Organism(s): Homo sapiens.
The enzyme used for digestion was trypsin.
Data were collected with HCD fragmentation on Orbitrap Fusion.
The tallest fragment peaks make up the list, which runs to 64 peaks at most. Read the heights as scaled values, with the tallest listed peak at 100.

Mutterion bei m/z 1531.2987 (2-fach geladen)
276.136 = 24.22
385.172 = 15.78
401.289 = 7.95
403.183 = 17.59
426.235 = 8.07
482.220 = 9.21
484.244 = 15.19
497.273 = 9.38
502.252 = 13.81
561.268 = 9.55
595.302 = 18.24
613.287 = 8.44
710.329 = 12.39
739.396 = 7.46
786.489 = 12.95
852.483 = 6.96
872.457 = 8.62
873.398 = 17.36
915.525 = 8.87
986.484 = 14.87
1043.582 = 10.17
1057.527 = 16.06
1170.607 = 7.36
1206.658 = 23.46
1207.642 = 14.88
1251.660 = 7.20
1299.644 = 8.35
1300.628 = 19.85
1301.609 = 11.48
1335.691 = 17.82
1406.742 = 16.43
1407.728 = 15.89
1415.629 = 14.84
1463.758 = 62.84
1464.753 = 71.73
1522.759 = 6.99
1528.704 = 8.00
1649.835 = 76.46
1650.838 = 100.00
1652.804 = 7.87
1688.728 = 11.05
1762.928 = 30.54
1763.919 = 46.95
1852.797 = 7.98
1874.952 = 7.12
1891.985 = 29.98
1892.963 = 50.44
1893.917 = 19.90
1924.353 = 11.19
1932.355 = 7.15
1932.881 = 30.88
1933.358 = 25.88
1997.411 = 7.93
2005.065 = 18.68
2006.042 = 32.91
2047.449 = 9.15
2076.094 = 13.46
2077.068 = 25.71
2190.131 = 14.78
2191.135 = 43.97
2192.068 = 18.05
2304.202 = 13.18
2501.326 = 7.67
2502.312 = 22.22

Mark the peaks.
- 401.289: y3
- 786.489: y7
- 915.525: y8
- 1043.582: y9
- 1206.658: y10
- 1335.691: y11
- 1406.742: y12
- 1463.758: y13
- 1649.835: y14
- 1762.928: y15
- 1891.985: y16
- 2005.065: y17
- 2076.094: y18
- 2190.131: y19
- 2501.326: y22
- 276.136: b2
- 561.268: b5
- 872.457: b8
- 986.484: b9
- 1057.527: b10
- 1170.607: b11
- 1299.644: b12
- 1874.952: y16-NH3
- 1522.759: parent-NH3^2
- 426.235: internal PTLN
- 497.273: internal PTLNA
- 1464.753: y13+i
- 1650.838: y14+i
- 1763.919: y15+i
- 2502.312: y22+i

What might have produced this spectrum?
FQLGDPTLNALEIWGAEYQESNALLLR, 99%

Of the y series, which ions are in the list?
y3, y7, y8, y9, y10, y11, y12, y13, y14, y15, y16, y17, y18, y19 and y22.

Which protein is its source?
Phosphoribosylformylglycinamidine synthase (PFAS, O15067), residues 542 to 568.

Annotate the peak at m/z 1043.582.
m/z 1043.582 represents y9, namely the last 9 residues (QESNALLLR), charge 1+.